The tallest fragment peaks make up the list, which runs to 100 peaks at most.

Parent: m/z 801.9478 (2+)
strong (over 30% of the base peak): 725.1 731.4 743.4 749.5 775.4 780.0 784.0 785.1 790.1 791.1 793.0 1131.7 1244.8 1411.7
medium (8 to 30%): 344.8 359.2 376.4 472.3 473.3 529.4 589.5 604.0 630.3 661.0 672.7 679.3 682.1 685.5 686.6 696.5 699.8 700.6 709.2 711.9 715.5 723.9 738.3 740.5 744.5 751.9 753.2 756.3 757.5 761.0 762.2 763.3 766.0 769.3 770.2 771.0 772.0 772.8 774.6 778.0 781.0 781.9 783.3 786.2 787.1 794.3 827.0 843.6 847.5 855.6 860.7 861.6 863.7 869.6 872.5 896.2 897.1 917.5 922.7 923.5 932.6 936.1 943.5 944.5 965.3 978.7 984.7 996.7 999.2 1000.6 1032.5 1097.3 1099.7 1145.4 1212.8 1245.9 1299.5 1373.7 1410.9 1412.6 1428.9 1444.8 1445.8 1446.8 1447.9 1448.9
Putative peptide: (tmt)-ELGTIQ(deam)QVISER
Match probability: 99%
Chemical formula: C66[13C]4H120N17[15N]O24; Bond coverage: 10 of 11; Protein's organism: Mus musculus; Residues whose order the peaks leave open: S10-E11
Peak annotations: 359.2 b1; 472.3 b2; 529.4 b3; 630.3 b4; 715.5 a5; 731.4 y6; 743.4 b5; 744.5 b5 iso1; 793.0 parent-H2O^2; 872.5 b6; 1000.6 b7; 1099.7 b8; 1131.7 y10; 1212.8 b9; 1244.8 y11; 1245.9 y11 iso1; 1428.9 b11

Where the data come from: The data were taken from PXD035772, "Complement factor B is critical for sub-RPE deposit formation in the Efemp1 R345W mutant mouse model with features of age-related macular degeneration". Source species: Mus musculus. The digest was prepared with trypsin. Spectra were acquired by CID fragmentation; the instrument was Orbitrap Fusion Lumos. Fragment tolerance: 0.5 m/z.